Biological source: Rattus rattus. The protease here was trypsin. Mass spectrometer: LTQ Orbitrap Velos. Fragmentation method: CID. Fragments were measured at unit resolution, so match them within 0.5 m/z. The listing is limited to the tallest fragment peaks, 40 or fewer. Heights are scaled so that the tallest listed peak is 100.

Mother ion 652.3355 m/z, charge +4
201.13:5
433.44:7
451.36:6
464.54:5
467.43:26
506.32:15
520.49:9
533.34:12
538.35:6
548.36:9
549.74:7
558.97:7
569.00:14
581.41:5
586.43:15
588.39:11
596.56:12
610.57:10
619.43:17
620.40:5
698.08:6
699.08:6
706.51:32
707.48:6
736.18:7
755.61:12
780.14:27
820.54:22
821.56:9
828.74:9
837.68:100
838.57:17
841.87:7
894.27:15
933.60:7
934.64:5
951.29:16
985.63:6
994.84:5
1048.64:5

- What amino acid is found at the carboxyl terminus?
  R (arginine).

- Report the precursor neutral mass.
  2605.313 Da, calculated as (m/z − 1.00728) × 4.

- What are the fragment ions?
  [(433.44, "y4^2"), (533.34, "y6^2"), (569.00, "y7^2"), (780.14, "y10^2"), (520.49, "y10^3"), (837.68, "y11^2"), (558.97, "y11^3"), (894.27, "y12^2"), (596.56, "y12^3"), (951.29, "y13^2"), (506.32, "b2"), (619.43, "b3"), (820.54, "b5"), (933.60, "b6"), (467.43, "b6^2"), (736.18, "b10^2"), (828.74, "y11-H2O^2"), (985.63, "y14-H2O^2"), (706.51, "b4 or y9^2"), (620.40, "b3 isotope"), (821.56, "b5 isotope")]

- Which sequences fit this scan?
  (+304.21)-SNLSNIDFQM(+15.99)AAEEEK(+304.21)R (secure)